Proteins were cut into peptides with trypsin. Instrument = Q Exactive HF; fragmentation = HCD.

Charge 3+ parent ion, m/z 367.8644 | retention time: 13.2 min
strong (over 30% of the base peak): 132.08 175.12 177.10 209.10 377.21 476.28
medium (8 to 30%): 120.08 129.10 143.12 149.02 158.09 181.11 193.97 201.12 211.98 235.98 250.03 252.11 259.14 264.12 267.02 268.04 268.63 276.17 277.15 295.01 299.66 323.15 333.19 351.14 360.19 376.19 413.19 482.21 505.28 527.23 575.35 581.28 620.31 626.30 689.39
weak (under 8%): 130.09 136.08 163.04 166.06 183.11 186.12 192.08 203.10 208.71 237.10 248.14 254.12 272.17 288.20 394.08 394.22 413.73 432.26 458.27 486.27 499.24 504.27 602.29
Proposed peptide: (cam)-FAHNVVTTR
Confidence: 70%
Neutral mass: 1100.571 Da
Assigned peaks: 175.12 [y1] | 276.17 [y2] | 377.21 [y3] | 476.28 [y4] | 575.35 [y5] | 689.39 [y6] | 413.73 [y7++] | 413.19 [b3] | 527.23 [b4] | 264.12 [b4++] | 626.30 [b5] | 158.09 [y1-NH3] | 259.14 [y2-NH3] | 360.19 [y3-NH3] | 458.27 [y4-H2O] | 177.10 [a1] | 248.14 [a2] | 499.24 [a4] | 181.11 [internal AH-CO] | 183.11 [internal VT-H2O] | 201.12 [internal VT] | 203.10 [internal TT] | 209.10 [internal AH] | 252.11 [internal HN] | 323.15 [internal AHN] | 120.08 [imm(F)]